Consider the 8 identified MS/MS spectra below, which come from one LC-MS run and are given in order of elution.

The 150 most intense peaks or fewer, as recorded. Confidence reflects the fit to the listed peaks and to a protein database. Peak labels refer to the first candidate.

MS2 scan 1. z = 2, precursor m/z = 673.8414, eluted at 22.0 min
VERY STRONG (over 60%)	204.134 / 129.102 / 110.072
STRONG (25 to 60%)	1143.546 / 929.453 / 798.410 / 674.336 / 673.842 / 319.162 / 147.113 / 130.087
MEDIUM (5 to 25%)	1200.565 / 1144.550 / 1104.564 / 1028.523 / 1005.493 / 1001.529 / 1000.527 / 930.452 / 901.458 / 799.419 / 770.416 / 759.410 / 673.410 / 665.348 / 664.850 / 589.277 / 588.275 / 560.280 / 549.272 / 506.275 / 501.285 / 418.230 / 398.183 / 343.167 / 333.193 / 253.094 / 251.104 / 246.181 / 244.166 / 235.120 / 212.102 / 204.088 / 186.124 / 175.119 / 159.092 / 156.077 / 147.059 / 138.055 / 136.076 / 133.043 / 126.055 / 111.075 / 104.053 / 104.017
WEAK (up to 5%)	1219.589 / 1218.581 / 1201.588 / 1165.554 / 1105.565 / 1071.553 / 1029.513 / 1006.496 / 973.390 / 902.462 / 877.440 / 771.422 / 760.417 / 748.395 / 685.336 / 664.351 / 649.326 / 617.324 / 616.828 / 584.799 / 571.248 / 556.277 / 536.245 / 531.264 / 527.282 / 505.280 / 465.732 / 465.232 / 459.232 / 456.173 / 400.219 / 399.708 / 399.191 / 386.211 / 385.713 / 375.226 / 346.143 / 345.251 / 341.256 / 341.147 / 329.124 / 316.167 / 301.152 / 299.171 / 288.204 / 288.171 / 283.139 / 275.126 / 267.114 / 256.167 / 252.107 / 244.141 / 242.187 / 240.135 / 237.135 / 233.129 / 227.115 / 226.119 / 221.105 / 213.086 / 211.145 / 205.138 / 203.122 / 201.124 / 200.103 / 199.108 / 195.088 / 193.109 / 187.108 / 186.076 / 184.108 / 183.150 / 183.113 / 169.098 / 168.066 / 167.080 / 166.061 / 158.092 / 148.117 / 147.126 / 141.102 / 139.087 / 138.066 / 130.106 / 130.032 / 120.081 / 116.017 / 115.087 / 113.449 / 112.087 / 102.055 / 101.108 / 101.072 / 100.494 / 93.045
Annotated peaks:
- 129.102: y1-H2O
- 204.134: y2
- 673.842: precursor^2+
- 147.113: y1
- 130.087: y1-NH3
- 1143.546: b10
- 929.453: b8
- 798.410: b7
- 319.162: y3
- 588.275: b5
- 1000.527: a9
- 104.053: imm. M
- 770.416: a7
- 343.167: b6^2+
- 1144.550: b10 iso1
- 901.458: a8
- 418.230: y4
- 186.124: y2-H2O
- 930.452: b8 iso1
- 549.272: y5
- 759.410: y7
- 1028.523: b9
- 1001.529: a9 iso1
- 799.419: b7 iso1
- 1200.565: b11
- 560.280: a5
- 589.277: b5 iso1
- 101.108: imm. K
- 301.152: y3-H2O
- 130.106: y1-H2O iso1
- 227.115: b2-NH3
- 771.422: a7 iso1
- 902.462: a8 iso1
- 187.108: y2-NH3
- 148.117: y1 iso1
- 459.232: b4
- 400.219: y4-H2O
- 399.708: b7^2+
- 102.055: imm. E
- 341.147: internal NEP
- 465.232: b8^2+
- 571.248: b5-NH3
- 205.138: y2 iso1
- 244.141: b2
- 556.277: internal PIMVD
- 760.417: y7 iso1
- 346.143: internal MVD
- 112.087: imm. R-NH3
- 531.264: y5-H2O
- 465.732: b8^2+ iso1
Possible peptides:
  SRTNEPIMVDGK | 99%

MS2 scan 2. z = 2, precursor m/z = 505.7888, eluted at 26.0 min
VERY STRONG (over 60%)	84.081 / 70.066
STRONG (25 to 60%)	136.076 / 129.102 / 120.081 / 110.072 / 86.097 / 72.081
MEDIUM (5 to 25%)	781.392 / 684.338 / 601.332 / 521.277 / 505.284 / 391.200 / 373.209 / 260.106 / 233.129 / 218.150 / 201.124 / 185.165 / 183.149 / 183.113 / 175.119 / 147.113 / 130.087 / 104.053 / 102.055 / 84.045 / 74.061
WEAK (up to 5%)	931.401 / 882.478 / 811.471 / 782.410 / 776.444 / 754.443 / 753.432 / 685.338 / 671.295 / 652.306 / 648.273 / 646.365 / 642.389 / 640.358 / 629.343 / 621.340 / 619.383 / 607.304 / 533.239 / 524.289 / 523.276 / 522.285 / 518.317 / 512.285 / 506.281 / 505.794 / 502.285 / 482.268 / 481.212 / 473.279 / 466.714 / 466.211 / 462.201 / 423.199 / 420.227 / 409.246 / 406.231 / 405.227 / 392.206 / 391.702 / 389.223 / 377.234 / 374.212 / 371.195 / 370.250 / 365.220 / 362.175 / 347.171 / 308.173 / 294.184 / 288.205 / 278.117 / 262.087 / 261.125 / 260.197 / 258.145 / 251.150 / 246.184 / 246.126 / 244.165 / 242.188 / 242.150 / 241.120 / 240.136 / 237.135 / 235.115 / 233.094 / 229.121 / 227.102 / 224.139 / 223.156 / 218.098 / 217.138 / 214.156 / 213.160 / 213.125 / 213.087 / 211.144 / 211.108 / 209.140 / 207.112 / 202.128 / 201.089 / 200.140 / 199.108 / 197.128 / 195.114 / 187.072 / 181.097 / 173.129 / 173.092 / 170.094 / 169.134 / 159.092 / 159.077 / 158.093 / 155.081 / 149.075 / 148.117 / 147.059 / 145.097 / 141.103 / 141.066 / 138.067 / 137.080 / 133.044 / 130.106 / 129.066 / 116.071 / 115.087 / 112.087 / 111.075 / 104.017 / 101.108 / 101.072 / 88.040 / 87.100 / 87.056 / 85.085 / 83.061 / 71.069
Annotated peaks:
- 84.081: imm. K-NH3
- 86.097: imm. L/I
- 129.102: y1-H2O
- 120.081: imm. F
- 201.124: y2-NH3
- 147.113: y1
- 130.087: y1-NH3
- 84.045: imm. E-H2O
- 218.150: y2
- 102.055: imm. E
- 101.072: imm. Q
- 365.220: y3
- 240.136: b2-H2O
- 512.285: y4
- 753.432: y6
- 101.108: a1
- 258.145: b2
- 882.478: y7
- 85.085: imm. K-NH3 iso1
- 130.106: y1-H2O iso1
- 87.100: imm. L/I iso1
- 241.120: b2-NH3
- 371.195: internal ELQ
- 200.140: y2-H2O
- 646.365: b5
- 482.268: b4-NH3
- 148.117: y1 iso1
- 202.128: y2-NH3 iso1
Possible peptides:
  KELQFFAK | 99%

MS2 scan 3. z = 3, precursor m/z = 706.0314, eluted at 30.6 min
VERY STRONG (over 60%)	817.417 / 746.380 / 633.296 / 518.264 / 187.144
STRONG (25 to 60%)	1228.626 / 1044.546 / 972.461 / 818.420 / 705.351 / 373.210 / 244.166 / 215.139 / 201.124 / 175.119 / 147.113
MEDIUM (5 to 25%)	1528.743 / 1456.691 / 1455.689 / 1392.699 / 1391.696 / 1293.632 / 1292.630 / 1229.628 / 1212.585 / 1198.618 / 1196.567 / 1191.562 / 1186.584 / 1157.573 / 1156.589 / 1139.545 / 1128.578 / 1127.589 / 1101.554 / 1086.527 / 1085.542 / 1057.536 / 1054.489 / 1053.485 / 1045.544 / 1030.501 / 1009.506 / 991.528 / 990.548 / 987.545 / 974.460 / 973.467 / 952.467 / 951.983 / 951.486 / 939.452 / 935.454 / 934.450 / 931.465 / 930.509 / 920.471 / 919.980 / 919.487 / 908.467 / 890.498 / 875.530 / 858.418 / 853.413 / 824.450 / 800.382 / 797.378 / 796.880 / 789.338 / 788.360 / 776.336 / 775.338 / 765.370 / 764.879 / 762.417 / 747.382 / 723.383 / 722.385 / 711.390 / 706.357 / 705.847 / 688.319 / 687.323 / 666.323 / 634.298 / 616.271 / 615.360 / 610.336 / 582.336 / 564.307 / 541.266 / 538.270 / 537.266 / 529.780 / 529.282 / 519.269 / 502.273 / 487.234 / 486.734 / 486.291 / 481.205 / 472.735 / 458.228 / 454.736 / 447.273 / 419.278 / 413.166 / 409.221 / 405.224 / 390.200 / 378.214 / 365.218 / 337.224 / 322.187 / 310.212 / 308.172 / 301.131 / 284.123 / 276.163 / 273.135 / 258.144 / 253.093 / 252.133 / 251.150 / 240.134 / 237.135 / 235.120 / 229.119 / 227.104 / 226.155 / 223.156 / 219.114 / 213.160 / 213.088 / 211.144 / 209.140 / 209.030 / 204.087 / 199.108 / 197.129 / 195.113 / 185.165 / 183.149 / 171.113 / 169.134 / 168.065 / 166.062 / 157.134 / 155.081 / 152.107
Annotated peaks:
- 817.417: y7
- 633.296: y5
- 746.380: y6
- 187.144: a2
- 518.264: y4
- 175.119: y1
- 215.139: b2
- 818.420: y7 iso1
- 1228.626: y12-CH4SO
- 1044.546: y10
- 1391.696: y13-CH4SO
- 197.129: b2-H2O
- 634.298: y5 iso1
- 747.382: y6 iso1
- 447.273: internal PVIH
- 951.486: y17^2+
- 951.983: y17^2+ iso1
- 919.487: y17-CH4SO^2+
- 1292.630: y12
- 610.336: internal PVIHY
- 797.378: y14^2+ iso1
- 1127.589: y11-CH4SO
- 519.269: y4 iso1
- 1392.699: y13-CH4SO iso1
- 1455.689: y13
- 930.509: y8
- 764.879: y14-CH4SO^2+
- 796.880: y14^2+
- 1229.628: y12-CH4SO iso1
- 276.163: y2
- 1045.544: y10 iso1
- 1293.632: y12 iso1
- 1456.691: y13 iso1
- 310.212: internal PVI
- 1191.562: y11
- 1186.584: b11
- 1528.743: y14-CH4SO
- 800.382: y7-NH3
- 616.271: y5-NH3
- 788.360: y14-NH3^2+
- 853.413: y15^2+
Possible peptides:
  ITPVIHYTM[Oxidation]GGIAIDNQTR | 99%

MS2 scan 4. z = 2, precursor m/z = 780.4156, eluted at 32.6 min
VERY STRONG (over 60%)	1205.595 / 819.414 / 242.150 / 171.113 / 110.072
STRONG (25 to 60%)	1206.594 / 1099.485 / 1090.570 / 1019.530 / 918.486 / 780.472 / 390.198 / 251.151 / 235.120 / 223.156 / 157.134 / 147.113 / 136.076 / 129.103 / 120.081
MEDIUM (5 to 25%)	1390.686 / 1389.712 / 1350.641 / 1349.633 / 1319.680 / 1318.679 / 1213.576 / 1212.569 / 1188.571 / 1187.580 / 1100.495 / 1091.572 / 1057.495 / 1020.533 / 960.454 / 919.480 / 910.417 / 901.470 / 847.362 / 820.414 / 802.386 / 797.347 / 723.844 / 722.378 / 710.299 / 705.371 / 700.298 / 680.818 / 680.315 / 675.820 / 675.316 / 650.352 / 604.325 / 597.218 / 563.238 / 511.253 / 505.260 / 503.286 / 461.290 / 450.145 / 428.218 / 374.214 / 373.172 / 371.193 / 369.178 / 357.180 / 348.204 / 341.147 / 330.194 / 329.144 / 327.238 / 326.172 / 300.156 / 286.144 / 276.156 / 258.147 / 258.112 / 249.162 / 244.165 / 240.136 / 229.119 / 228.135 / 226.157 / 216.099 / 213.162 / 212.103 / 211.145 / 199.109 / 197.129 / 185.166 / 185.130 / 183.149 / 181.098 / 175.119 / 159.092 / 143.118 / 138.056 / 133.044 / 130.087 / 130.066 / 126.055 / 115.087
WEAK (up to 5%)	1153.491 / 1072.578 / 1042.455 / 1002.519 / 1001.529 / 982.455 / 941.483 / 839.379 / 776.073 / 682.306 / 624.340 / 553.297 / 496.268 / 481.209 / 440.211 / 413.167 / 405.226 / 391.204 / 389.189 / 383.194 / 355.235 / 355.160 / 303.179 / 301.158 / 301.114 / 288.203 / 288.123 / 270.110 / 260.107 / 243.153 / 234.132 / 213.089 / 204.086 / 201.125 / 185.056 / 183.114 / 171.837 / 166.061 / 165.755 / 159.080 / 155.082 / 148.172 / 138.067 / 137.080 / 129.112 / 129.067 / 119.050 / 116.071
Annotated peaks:
- 1205.595: y11
- 242.150: b3
- 171.113: b2
- 819.414: y7
- 1019.530: y9
- 1090.570: y10
- 918.486: y8
- 1206.594: y11 iso1
- 175.119: y1
- 1020.533: y9 iso1
- 1091.572: y10 iso1
- 505.260: y4
- 820.414: y7 iso1
- 143.118: a2
- 327.238: a4
- 300.156: internal AID
- 1318.679: y12
- 705.371: y6
- 374.214: y3
- 604.325: y5
- 1188.571: y11-NH3
- 1187.580: y11-H2O
- 371.193: internal AAID
- 1389.712: y13
- 1319.680: y12 iso1
- 802.386: y7-NH3
- 129.112: imm. R
- 243.153: b3 iso1
- 303.179: y2
- 624.340: b7-H2O
- 1001.529: y9-H2O
- 355.235: b4
- 301.158: internal AID iso1
Possible peptides:
  VAAIDATVNTVMAQR | 99%

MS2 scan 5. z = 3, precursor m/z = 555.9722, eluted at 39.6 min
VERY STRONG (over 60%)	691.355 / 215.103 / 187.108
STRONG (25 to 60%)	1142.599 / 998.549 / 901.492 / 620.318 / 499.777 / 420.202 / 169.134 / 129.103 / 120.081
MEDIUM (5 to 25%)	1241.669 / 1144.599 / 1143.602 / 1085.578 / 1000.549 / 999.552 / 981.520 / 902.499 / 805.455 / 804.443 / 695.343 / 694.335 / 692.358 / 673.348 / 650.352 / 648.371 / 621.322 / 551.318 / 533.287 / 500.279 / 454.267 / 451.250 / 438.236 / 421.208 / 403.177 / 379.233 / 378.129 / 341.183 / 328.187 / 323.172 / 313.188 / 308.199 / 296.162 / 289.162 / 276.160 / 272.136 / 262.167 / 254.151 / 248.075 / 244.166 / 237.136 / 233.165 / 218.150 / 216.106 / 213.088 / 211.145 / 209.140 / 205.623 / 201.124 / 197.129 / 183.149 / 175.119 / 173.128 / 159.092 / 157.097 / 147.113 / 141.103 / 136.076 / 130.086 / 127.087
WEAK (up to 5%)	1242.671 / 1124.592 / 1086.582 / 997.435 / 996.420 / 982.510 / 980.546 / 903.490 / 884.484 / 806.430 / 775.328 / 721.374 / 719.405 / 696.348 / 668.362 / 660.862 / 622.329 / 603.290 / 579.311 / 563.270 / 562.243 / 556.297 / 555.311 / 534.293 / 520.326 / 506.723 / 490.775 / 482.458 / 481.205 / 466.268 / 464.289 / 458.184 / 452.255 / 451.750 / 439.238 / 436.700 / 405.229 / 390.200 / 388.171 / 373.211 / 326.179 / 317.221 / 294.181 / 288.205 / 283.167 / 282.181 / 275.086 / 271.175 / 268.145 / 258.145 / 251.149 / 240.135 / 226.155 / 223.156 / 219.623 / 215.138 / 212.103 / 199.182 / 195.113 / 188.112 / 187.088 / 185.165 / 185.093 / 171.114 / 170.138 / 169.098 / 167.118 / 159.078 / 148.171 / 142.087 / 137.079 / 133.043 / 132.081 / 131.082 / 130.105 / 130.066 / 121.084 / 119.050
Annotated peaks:
- 187.108: a2
- 215.103: b2
- 691.355: y6
- 169.134: internal PV-CO
- 998.549: y9
- 620.318: y5
- 901.492: y8
- 499.777: y9^2+
- 1142.599: y11
- 420.202: y3
- 129.103: internal VG-CO
- 999.552: y9 iso1
- 197.129: internal PV
- 500.279: y9^2+ iso1
- 341.183: internal PVGS
- 175.119: y1
- 1143.602: y11 iso1
- 533.287: y4
- 438.236: internal PVGSP
- 804.443: y7
- 692.358: y6 iso1
- 902.499: y8 iso1
- 254.151: internal PVG
- 173.128: internal SL-CO
- 621.322: y5 iso1
- 183.149: internal LP-CO
- 211.145: internal LP
- 379.233: internal PPLA
- 201.124: internal SL
- 216.106: b2 iso1
- 289.162: y2
- 328.187: b3
- 272.136: y2-NH3
- 1241.669: y12
- 308.199: internal PPL
- 981.520: y9-NH3
- 451.250: y8^2+
- 650.352: b7-H2O
- 673.348: y6-H2O
- 1000.549: y9 iso2
- 403.177: y3-NH3
- 1144.599: y11 iso2
- 157.097: internal VG
- 421.208: y3 iso1
- 1085.578: y10
- 185.093: internal SP
- 668.362: b7
- 490.775: y9-H2O^2+
- 188.112: a2 iso1
- 1124.592: y11-H2O
- 534.293: y4 iso1
- 131.082: internal AS-CO
- 170.138: internal PV-CO iso1
- 603.290: y5-NH3
- 439.238: internal PVGSP iso1
- 159.078: internal AS
- 660.862: y13-H2O^2+
- 1242.671: y12 iso1
- 1086.582: y10 iso1
- 451.750: y8^2+ iso1
- 622.329: y5 iso2
- 282.181: internal PLA
- 466.268: internal PPLAS
- 130.105: internal VG-CO iso1
- 167.118: internal PP-CO
- 195.113: internal PP
Possible peptides:
  DVLPVGSPPLASLMNR | 99%

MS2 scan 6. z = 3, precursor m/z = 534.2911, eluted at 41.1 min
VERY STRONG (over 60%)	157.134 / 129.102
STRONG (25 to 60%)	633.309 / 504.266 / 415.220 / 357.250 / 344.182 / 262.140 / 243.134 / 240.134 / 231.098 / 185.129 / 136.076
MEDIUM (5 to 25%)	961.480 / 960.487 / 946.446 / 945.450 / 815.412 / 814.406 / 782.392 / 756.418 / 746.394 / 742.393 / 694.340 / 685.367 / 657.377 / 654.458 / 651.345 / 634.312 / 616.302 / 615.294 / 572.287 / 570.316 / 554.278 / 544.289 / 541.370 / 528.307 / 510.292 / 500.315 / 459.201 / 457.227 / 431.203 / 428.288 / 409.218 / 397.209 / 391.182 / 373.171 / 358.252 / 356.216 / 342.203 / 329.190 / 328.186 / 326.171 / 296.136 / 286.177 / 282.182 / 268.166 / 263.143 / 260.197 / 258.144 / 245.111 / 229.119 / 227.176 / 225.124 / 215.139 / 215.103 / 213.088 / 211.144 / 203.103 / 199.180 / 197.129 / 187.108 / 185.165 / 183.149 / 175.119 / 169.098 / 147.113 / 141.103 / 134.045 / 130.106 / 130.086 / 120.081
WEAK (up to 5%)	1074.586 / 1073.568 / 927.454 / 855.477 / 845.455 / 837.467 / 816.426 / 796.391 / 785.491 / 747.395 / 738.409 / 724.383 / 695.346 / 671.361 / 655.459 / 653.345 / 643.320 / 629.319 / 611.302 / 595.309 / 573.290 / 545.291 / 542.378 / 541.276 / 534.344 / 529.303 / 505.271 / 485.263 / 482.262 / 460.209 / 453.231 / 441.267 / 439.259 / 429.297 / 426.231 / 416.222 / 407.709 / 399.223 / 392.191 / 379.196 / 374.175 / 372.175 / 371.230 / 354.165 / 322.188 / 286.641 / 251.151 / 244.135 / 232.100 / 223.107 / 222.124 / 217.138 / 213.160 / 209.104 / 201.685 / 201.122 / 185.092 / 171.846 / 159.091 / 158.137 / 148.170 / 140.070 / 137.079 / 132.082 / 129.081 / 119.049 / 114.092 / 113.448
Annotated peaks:
- 157.134: a2
- 262.140: y2
- 633.309: y5
- 415.220: b4
- 185.129: b2
- 344.182: internal ITE
- 504.266: y4
- 391.182: y3
- 373.171: y3-H2O
- 397.209: b4-H2O
- 615.294: y5-H2O
- 528.307: b5
- 746.394: y6
- 342.203: internal IID
- 510.292: b5-H2O
- 634.312: y5 iso1
- 326.171: internal ITE-H2O
- 328.186: internal IDV
- 457.227: internal DVIE
- 268.166: b3-H2O
- 960.487: y8
- 134.045: y1
- 616.302: y5-H2O iso1
- 756.418: b7
- 356.216: internal EII
- 245.111: y2-NH3
- 286.177: b3
- 263.143: y2 iso1
- 505.271: y4 iso1
- 416.222: b4 iso1
- 372.175: internal ELE
- 374.175: y3-H2O iso1
- 158.137: a2 iso1
- 1073.568: y9
- 371.230: internal LEK
- 485.263: internal IELE
- 837.467: b8-H2O
- 747.395: y6 iso1
- 354.165: internal ELE-H2O
- 738.409: b7-H2O
- 845.455: y7
- 855.477: b8
Possible peptides:
  AITEIIDVIELEKD | 90%
Probable second peptide in the scan: YSAHLLEMLLAPIK, charge 3, m/z 533.64; its peaks: y1 147.113, y2 260.197, y3 357.250, y4 428.288, b4 459.201, y5 541.370, b5 572.287, y6 654.458, b6 685.367, y7 785.491, b7 814.406, b8 945.450

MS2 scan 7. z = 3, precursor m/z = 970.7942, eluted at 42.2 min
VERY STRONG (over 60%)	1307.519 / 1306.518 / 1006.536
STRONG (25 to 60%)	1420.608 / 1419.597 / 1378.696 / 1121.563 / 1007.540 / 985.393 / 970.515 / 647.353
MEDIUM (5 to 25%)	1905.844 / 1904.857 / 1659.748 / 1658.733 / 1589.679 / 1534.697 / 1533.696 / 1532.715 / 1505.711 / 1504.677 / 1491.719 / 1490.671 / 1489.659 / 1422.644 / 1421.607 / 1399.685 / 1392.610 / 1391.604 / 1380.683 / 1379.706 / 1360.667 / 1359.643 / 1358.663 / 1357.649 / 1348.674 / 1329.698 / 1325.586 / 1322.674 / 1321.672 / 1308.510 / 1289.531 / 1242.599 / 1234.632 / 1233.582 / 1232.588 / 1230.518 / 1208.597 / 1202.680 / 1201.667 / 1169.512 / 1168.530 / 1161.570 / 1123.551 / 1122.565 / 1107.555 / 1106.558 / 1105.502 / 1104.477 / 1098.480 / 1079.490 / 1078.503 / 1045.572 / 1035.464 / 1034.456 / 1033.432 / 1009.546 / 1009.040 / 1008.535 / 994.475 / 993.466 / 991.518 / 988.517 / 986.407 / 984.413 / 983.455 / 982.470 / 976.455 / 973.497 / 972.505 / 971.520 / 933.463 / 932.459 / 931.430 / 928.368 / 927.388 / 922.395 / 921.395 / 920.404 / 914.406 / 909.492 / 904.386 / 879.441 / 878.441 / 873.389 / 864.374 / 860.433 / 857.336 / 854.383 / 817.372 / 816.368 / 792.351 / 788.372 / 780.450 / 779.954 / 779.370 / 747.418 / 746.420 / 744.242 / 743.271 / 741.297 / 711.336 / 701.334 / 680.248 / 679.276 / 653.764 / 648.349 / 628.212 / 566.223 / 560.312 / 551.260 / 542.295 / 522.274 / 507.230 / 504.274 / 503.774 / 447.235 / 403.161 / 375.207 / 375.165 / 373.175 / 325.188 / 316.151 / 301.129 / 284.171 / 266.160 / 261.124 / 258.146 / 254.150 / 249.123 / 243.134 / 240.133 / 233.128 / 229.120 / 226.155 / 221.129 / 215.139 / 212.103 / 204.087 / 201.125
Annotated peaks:
- 1306.518: b12
- 1006.536: y8
- 1307.519: b12 iso1
- 1419.597: b13
- 1007.540: y8 iso1
- 1420.608: b13 iso1
- 1121.563: y9
- 647.353: y5
- 1378.696: y12
- 1379.706: y12 iso1
- 1104.477: b10
- 816.368: b7
- 746.420: y6
- 1033.432: b9
- 1122.565: y9 iso1
- 447.235: y3
- 1008.535: y8 iso2
- 1421.607: b13 iso2
- 284.171: y2
- 503.774: y8^2+
- 1658.733: b16-H2O
- 261.124: internal PY
- 240.133: internal LGS-H2O
- 403.161: b4
- 566.223: b5
- 233.128: internal PY-CO
- 1532.715: b14
- 1234.632: y10
- 909.492: y7
- 266.160: y2-H2O
- 1659.748: b16-H2O iso1
- 201.125: internal SI
- 1009.546: y8 iso3
- 504.274: y8^2+ iso1
- 1391.604: a13
- 817.372: b7 iso1
- 560.312: y4
- 229.120: internal DL
- 873.389: b8
- 375.165: a4
- 1321.672: y11
- 1905.844: b18 iso1
- 988.517: y8-H2O
- 1360.667: y12-H2O
- 301.129: internal YH
- 747.418: y6 iso1
- 1232.588: b23^2+
- 1322.674: y11 iso1
- 1904.857: b18
- 788.372: a7
- 653.764: b12^2+
- 1589.679: b15
- 316.151: internal SDL
- 1392.610: a13 iso1
- 258.146: internal LGS
Possible peptides:
  [Gln->pyro-Glu]-QGSFYLHGC[Carbamidomethyl]ASDLLGSIDPYVSLYHK | 99%

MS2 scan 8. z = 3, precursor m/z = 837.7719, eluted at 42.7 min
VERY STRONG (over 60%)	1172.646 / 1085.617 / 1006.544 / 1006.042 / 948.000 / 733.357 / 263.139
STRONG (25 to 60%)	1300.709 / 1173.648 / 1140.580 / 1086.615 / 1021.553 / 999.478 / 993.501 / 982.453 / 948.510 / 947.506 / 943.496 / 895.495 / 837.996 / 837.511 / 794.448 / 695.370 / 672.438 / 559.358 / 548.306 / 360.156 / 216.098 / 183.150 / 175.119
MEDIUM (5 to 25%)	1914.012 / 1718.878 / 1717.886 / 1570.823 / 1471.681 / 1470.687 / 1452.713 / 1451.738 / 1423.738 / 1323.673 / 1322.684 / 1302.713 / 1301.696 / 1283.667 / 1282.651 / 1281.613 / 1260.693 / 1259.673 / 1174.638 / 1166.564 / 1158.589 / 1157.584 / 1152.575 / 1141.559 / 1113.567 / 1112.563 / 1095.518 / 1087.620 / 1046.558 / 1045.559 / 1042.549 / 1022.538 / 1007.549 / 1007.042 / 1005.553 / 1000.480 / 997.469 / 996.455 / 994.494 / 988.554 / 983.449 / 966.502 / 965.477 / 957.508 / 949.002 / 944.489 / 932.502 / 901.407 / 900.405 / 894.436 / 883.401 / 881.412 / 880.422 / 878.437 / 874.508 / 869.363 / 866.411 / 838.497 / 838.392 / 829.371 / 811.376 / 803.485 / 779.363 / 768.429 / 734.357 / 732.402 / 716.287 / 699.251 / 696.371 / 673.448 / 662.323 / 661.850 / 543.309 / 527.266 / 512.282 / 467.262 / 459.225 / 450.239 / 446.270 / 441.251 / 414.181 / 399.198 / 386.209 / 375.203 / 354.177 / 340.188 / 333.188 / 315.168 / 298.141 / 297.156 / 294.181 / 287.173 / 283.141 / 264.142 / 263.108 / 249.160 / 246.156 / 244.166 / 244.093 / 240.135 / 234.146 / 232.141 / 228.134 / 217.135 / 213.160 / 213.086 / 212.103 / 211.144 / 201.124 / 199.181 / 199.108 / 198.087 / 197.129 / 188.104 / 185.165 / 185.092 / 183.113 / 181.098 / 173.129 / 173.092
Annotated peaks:
- 1085.617: y10
- 1172.646: y11
- 1086.615: y10 iso1
- 1300.709: y12
- 999.478: b10
- 1173.648: y11 iso1
- 175.119: y1
- 559.358: y5
- 982.453: b10-NH3
- 672.438: y6
- 803.485: y7
- 1112.563: b11
- 900.405: b9
- 1113.567: b11 iso1
- 173.129: a2
- 297.156: internal VQS-H2O
- 446.270: y4
- 1283.667: y12-NH3
- 543.309: y10^2+
- 716.287: b7
- 983.449: b10-NH3 iso1
- 1000.480: b10 iso1
- 874.508: y8
- 246.156: y2
- 201.124: b2
- 315.168: internal VQS
- 1095.518: b11-NH3
- 988.554: y9
- 283.141: internal PNA
- 183.113: b2-H2O
- 333.188: y3
- 1087.620: y10 iso2
- 240.135: b3-H2O
- 699.251: b7-NH3
- 901.407: b9 iso1
- 527.266: internal PNAMI
- 414.181: internal PNAM
- 829.371: b8
Possible peptides:
  ISGDNDNLAVLVQSPNAMIILSAR | 90%

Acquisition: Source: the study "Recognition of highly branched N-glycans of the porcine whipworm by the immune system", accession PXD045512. The specimen is from Trichuris suis. Proteolysis: trypsin. The experiment used Q Exactive as its mass spectrometer.